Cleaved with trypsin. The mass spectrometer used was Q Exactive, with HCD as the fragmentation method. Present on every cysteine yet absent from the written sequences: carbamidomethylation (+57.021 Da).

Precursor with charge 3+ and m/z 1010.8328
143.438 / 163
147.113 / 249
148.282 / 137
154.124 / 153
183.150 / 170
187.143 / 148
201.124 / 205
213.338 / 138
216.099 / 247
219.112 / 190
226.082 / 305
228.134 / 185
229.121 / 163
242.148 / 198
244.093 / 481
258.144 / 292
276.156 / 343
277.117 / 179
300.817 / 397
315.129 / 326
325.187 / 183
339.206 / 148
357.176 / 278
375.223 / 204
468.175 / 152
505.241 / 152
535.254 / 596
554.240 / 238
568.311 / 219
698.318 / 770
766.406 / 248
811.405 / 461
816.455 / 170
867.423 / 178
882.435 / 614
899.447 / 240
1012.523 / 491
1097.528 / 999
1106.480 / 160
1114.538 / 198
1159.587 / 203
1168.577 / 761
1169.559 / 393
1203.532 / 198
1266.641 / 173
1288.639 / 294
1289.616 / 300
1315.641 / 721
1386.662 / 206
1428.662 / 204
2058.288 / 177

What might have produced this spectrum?
1. AGLTVNDIDIFEINEAFASQALYCVEK, probability 0.99

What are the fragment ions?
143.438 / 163 [unassigned]
147.113 / 249 [y1]
148.282 / 137 [unassigned]
154.124 / 153 [unassigned]
183.150 / 170 [unassigned]
187.143 / 148 [unassigned]
201.124 / 205 [internal TV]
213.338 / 138 [unassigned]
216.099 / 247 [internal SQ]
219.112 / 190 [internal AF]
226.082 / 305 [internal NE-H2O]
228.134 / 185 [internal IN]
229.121 / 163 [unassigned]
242.148 / 198 [b3]
244.093 / 481 [internal NE]
258.144 / 292 [y2-H2O]
276.156 / 343 [y2]
277.117 / 179 [internal FE]
300.817 / 397 [unassigned]
315.129 / 326 [internal NEA]
325.187 / 183 [b4-H2O]
339.206 / 148 [unassigned]
357.176 / 278 [internal EIN]
375.223 / 204 [y3]
468.175 / 152 [unassigned]
505.241 / 152 [unassigned]
535.254 / 596 [y4]
554.240 / 238 [unassigned]
568.311 / 219 [unassigned]
698.318 / 770 [y5]
766.406 / 248 [b8-H2O]
811.405 / 461 [y6]
816.455 / 170 [unassigned]
867.423 / 178 [unassigned]
882.435 / 614 [y7]
899.447 / 240 [b9]
1012.523 / 491 [b10]
1097.528 / 999 [y9]
1106.480 / 160 [unassigned]
1114.538 / 198 [unassigned]
1159.587 / 203 [b11]
1168.577 / 761 [y10]
1169.559 / 393 [unassigned]
1203.532 / 198 [unassigned]
1266.641 / 173 [unassigned]
1288.639 / 294 [b12]
1289.616 / 300 [unassigned]
1315.641 / 721 [y11]
1386.662 / 206 [y12]
1428.662 / 204 [unassigned]
2058.288 / 177 [unassigned]

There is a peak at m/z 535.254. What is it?
Identity of m/z 535.254: y4 - the last 4 residues (CVEK), charge 1+.